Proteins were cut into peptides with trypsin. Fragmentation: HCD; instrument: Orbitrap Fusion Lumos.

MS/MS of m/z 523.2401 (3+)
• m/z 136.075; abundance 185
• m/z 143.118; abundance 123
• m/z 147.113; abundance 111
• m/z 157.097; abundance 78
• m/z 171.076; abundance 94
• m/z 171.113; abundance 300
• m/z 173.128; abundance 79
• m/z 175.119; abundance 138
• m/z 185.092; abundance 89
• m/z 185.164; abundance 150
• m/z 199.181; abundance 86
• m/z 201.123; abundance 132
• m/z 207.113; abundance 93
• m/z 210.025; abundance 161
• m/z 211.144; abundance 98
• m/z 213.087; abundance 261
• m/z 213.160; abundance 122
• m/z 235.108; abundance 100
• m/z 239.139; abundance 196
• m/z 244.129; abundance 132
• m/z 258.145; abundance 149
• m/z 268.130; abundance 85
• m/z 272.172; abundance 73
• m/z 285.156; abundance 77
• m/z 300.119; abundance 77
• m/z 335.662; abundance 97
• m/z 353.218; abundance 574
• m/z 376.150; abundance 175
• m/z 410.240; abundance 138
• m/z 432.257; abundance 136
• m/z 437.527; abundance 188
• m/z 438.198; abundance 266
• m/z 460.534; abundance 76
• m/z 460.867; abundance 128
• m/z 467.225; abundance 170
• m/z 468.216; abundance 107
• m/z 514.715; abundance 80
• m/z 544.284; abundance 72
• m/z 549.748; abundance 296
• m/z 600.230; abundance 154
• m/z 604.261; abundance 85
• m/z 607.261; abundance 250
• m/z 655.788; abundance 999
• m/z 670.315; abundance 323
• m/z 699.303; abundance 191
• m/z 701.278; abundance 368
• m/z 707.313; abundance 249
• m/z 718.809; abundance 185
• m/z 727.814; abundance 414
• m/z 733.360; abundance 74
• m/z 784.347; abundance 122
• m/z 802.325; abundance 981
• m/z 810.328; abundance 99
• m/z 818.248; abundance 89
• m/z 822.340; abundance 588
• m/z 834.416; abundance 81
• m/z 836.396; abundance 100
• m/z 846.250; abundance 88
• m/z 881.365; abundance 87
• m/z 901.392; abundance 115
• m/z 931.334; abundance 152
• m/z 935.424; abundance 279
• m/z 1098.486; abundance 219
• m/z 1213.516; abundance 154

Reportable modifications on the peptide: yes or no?
Yes, this peptide has carbamidomethylation on C9.

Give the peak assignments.
y1+ +K at 147.113, y3+ +RE at 432.257, y5+ +C(cam)D at 707.313, y6+ +D at 822.340, y7+ +I at 935.424, y7++ at 468.216, y8+ +Y at 1098.486, y8++ at 549.748, y9+ +D at 1213.516, y9++ at 607.261, y10++ +P at 655.788, y10+++ at 437.527, y11++ +S at 699.303, y12++ +G at 727.814, b2+ +LG at 171.113, b3+ +S at 258.145, y12-H2O++ at 718.809, a2+ at 143.118, internal SP-CO at 157.097, internal SP at 185.092, internal PD at 213.087, internal SPD at 300.119, internal PDY at 376.150, internal PDYID at 604.261, Imm-Y at 136.075

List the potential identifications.
LGSPDYIDC(cam)DREK, high